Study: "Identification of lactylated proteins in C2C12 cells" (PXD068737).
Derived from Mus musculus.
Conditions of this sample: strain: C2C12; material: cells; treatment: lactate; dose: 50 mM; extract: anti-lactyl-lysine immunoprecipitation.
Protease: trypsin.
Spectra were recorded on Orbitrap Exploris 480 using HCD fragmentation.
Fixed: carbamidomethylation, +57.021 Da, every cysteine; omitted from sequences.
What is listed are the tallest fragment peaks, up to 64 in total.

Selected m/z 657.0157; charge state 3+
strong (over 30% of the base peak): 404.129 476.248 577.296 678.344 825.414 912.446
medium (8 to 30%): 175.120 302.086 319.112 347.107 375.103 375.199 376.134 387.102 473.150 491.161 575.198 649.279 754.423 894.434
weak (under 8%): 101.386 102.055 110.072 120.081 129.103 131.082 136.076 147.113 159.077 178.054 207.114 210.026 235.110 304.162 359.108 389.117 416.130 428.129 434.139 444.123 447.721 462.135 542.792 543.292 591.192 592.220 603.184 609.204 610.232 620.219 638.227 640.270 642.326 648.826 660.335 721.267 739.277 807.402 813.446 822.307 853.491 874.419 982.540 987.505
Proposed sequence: SALDKTEELEVSNGHLVK
Confidence: 90%
Other contenders: nothing close
Elemental formula: C84H141N23O31
Precursor mass error: +4.5 ppm
Residues whose order the peaks leave open: S1-A2, L3-E8, S12-V17
Fragment annotation:
m/z 754.423: y7+
m/z 129.103: y1-H2O+
m/z 874.419: b8+
m/z 131.082: a2+
m/z 102.055: imm(E)
m/z 853.491: y8+
m/z 159.077: b2+
m/z 147.113: y1+
m/z 110.072: imm(H)
m/z 982.540: y9+
m/z 987.505: b9+